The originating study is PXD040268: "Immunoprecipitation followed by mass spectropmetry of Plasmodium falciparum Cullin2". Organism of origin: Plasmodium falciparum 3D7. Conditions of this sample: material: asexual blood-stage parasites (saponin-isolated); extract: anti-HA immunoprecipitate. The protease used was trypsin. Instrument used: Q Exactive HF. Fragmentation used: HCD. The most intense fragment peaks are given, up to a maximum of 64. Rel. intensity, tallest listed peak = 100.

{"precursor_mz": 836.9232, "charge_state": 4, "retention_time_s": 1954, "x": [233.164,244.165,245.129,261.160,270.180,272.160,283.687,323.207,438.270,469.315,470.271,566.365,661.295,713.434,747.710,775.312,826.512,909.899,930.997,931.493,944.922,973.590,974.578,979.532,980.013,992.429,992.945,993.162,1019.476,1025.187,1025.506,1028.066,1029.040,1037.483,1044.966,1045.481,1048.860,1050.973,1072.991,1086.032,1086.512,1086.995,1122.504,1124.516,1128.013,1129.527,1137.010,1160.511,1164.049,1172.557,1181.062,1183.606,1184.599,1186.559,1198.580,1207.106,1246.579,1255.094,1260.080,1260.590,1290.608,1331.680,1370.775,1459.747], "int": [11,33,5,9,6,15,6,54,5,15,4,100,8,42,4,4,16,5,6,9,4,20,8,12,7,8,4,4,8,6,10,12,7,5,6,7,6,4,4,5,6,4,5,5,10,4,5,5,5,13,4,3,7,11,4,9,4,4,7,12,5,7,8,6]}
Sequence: TVAPSTC(+57.02)SKPTC(+57.02)PPPELLGGPSVFIFPPKPK with a calcium ion in place of two protons (+37.947 Da) (unlocalised)
Conf.: 90%
Assigned peaks: {"int(FI-CO)": 233.164, "y2": 244.165, "int(FP)": 245.129, "int(FI)": 261.160, "b3": 272.160, "y5²⁺": 283.687, "int(PPK)": 323.207, "y4": 469.315, "y5": 566.365, "int(PSTC(+57.02)SK)": 661.295, "y6": 713.434, "y7": 826.512, "y17²⁺": 930.997, "y17²⁺ M+1": 931.493, "y8": 973.590, "y18²⁺": 979.532, "y28³⁺": 1025.187, "y19²⁺": 1028.066, "b20²⁺": 1044.966, "y29³⁺": 1048.860, "b22-H2O²⁺": 1128.013, "b22²⁺": 1137.010, "b23²⁺": 1186.559, "y22²⁺": 1207.106, "b24²⁺": 1260.080, "b24²⁺ M+1": 1260.590, "y13": 1370.775}